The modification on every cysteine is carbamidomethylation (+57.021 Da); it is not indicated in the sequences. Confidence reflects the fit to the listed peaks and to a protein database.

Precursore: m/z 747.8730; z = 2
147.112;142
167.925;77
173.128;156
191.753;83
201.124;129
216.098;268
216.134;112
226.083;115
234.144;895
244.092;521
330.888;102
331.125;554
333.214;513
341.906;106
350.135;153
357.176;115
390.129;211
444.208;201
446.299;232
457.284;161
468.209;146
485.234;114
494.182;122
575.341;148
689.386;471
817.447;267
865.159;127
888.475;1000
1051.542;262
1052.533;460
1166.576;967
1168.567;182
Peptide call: ISQDYAQNEIVSK (99%)
Modified residues: none
Elemental formula: C64H103N17O24
Theoretical neutral mass: 1493.7362 Da
Explained intensity: 79%
Protein: AMP-ligase (Bd3151, Q6MIK4)
Position in protein: 184-196
Protein's organism: Bdellovibrio bacteriovorus
Stretches of unproven order: I1-S2
Interpreted peaks: 147.112 y1 | 173.128 a2 | 201.124 b2 | 216.098 int(SQ) | 216.134 y2-H2O | 234.144 y2 | 244.092 int(QD) | 331.125 int(SQD) | 333.214 y3 | 350.135 int(DYA) | 357.176 int(NEI) | 444.208 b4 | 446.299 y4 | 485.234 int(QNEI) | 575.341 y5 | 689.386 y6 | 817.447 y7 | 888.475 y8 | 1051.542 y9 | 1166.576 y10

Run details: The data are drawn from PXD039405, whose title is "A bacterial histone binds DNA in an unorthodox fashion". Experimental condition: organism: Bdellovibrio bacteriovorus; material: cells; extract: whole cell extract; method: Q Exactive, HCD, 120 min gradient. Peptides were generated by digestion with trypsin. Fragmentation by HCD.